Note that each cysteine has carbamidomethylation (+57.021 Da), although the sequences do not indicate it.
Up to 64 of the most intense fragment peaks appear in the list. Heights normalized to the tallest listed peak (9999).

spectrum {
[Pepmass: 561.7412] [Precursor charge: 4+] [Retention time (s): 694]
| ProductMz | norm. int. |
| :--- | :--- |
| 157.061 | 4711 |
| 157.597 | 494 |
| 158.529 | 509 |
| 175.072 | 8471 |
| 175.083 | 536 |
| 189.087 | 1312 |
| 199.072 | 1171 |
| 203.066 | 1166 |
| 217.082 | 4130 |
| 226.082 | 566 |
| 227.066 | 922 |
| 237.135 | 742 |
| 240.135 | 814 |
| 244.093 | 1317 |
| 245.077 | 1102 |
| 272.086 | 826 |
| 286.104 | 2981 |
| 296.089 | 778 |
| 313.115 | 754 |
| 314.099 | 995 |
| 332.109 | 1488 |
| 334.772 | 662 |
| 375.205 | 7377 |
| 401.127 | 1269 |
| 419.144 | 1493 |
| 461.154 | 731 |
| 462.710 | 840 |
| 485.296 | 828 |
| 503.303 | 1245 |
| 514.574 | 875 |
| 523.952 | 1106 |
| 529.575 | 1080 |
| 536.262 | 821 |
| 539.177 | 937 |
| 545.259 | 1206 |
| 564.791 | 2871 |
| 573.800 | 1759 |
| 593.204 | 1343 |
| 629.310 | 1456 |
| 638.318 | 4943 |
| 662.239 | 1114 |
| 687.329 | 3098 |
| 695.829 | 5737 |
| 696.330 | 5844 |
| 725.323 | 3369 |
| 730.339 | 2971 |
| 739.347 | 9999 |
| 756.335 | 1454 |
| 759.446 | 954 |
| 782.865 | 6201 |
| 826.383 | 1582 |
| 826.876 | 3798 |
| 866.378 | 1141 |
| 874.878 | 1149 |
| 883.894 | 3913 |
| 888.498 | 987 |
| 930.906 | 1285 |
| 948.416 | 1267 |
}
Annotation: y3 at 375.205; y4 at 503.303; y6 at 759.446; y7 at 888.498; y9^2+ at 573.800; y10^2+ at 638.318; y11^2+ at 695.829; y12^2+ at 739.347; y13^2+ at 782.865; y14^2+ at 826.383; y15^2+ at 883.894; y16^2+ at 948.416; b2 at 175.072; b6 at 593.204; y9-18^2+ at 564.791; y10-18^2+ at 629.310; y12-18^2+ at 730.339; y15-18^2+ at 874.878; b2-18 at 157.061; b3-18 at 244.093; int SE-28 at 189.087; int SE-18 at 199.072; int DS at 203.066; int SE at 217.082; int ED-18 at 227.066; int ED at 245.077; int SED-18 at 314.099; int SED at 332.109; int SSED at 419.144; int SDEE at 461.154; y11^2+ 13C at 696.330
Top candidate: SSSSEDSSSDEEEEQKKPMK
Confidence in the match: 99%
Formula: C87H142N24O43S
Monoisotopic mass: 2242.9383 Da
Mass error: -1.2 ppm
Cleavages seen: 13 of 19
Source protein: Nucleolar and coiled-body phosphoprotein 1 (NOLC1, Q14978)
Location: 264-283
Precursor neutral mass: 2242.936 Da
Residues the ladder does not order: Q15-K16, P18-K20

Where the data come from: Species sampled: Homo sapiens. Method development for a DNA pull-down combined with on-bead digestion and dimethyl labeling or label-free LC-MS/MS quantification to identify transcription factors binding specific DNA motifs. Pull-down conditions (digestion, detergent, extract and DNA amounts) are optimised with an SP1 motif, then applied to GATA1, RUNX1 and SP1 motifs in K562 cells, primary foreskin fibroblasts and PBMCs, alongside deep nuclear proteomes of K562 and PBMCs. Recorded for this sample: treatment: SP1 motif DNA; method: label-free; digestion: trypsin and LysC. Enzymatic digestion was performed using trypsin. Fragmentation used: HCD.